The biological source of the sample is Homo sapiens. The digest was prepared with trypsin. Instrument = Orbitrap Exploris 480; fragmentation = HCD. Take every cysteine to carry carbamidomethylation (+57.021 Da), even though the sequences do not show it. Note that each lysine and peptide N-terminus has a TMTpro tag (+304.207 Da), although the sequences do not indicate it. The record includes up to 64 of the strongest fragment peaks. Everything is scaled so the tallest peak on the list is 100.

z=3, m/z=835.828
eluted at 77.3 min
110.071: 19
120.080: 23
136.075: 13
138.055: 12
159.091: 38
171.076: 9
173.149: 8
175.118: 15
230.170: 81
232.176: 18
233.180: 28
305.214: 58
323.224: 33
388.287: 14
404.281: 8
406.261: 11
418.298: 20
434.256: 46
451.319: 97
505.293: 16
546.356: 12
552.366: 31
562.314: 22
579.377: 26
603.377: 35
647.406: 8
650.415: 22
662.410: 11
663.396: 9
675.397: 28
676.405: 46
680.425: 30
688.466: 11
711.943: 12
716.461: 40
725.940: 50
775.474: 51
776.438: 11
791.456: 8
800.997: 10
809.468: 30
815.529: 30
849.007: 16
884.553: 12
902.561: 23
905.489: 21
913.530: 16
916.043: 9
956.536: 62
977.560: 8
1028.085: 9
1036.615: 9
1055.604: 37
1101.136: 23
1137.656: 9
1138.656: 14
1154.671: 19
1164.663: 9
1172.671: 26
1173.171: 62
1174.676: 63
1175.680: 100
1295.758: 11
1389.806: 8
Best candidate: EAGITE[Methyl]KVVFEQTK
Probability: 90%
Elemental formula: C95[13C]21H192N20[15N]6O33; Bonds covered: 11 of 13; From protein: Triosephosphate isomerase (TPI1, P60174); Position in protein: 136-149; Protein's organism: Homo sapiens; Observed mass: 2504.462 Da
Identified fragments:
120.080	immonium F
305.214	cleaved tag
406.261	a1
434.256	b1
451.319	y1
505.293	b2
552.366	y2
562.314	b3
647.406	a4
662.410	y3-H2O
663.396	y3-NH3
675.397	b4
676.405	b7++
680.425	y3
725.940	b8++
775.474	b9++
791.456	y4-H2O
809.468	y4
849.007	b10++
913.530	b11++
916.043	y10++
956.536	y5
977.560	b12++
1028.085	b13++
1036.615	y13++
1055.604	y6
1137.656	y7-NH3
1154.671	y7